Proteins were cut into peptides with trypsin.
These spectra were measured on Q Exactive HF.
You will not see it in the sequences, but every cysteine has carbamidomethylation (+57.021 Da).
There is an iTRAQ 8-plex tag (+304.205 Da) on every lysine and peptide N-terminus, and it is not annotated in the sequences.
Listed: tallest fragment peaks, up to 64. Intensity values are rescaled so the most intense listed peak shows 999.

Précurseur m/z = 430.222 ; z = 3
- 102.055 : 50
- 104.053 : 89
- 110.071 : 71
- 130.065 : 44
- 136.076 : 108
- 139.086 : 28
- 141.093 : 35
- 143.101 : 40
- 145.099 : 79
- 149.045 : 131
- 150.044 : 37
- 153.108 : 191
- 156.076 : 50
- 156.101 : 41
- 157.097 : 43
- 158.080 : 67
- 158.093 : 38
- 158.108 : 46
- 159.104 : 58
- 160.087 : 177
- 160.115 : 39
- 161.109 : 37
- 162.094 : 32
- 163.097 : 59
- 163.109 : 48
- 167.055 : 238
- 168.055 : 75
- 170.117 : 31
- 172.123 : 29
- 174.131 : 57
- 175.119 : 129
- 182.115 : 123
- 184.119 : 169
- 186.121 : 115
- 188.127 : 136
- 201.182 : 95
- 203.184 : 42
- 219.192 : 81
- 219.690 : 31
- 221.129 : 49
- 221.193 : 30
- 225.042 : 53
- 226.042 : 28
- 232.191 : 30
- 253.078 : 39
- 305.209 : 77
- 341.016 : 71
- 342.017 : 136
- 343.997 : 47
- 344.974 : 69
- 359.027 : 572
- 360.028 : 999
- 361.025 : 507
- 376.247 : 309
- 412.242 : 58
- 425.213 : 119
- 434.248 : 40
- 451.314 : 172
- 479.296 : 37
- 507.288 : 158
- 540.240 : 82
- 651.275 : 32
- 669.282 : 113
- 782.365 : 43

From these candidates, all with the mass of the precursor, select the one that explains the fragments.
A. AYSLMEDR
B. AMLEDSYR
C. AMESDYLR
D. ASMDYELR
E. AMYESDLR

Candidate B.

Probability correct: 99%
Peak labels:
| m/z | ion |
|---|---|
| 175.119 | y_1 |
| 425.213 | y_3 |
| 540.240 | y_4 |
| 669.282 | y_5 |
| 782.365 | y_6 |
| 376.247 | b_1 |
| 507.288 | b_2 |
| 158.093 | y_1-NH3 |
| 651.275 | y_5-H2O |
| 479.296 | a_2 |
| 102.055 | imm(E) |
| 104.053 | imm(M) |
| 136.076 | imm(Y) |
| 305.209 | cleaved tag |